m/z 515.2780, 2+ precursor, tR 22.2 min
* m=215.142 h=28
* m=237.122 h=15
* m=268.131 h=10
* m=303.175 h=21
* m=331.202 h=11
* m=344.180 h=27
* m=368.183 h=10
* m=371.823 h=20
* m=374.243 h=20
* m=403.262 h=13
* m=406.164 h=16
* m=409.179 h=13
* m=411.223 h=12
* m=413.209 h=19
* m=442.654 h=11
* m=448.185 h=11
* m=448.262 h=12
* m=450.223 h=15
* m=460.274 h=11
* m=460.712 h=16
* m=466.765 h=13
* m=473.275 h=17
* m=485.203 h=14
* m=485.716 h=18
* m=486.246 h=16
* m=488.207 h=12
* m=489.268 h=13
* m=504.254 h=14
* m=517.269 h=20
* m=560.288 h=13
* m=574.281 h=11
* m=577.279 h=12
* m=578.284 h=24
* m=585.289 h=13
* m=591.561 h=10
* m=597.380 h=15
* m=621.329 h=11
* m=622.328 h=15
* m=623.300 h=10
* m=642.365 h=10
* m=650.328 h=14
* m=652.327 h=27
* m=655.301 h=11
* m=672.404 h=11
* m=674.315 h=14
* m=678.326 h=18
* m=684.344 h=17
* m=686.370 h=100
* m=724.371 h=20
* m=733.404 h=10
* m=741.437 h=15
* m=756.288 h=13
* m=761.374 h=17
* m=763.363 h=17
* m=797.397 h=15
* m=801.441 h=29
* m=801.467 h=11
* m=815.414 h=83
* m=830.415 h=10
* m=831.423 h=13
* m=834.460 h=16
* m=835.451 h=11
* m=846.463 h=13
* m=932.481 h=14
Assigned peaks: 460.274 y4, 686.370 y6 +PE, 815.414 y7 +E, 215.142 b2 +TI, 344.180 b3 +E, 797.397 y7-H2O, 623.300 b6-H2O, 411.223 internal PEAL
Match: TIEPEALEK (confidence 90%)
Modifications: none | Mass error: +2.4 ppm | Intensity explained: 26% | Bond coverage: 3 of 8 | Residues the ladder does not order: T1-I2, P4-E5, A6-K9

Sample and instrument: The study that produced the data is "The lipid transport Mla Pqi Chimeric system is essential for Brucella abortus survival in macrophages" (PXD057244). Organism(s): Brucella abortus. Experimental condition: material: cell lysate; extract: Strep-tag affinity pull-down of MpcA (MagStrep XT beads). Protein digestion was performed with trypsin. MS/MS acquired on timsTOF Pro.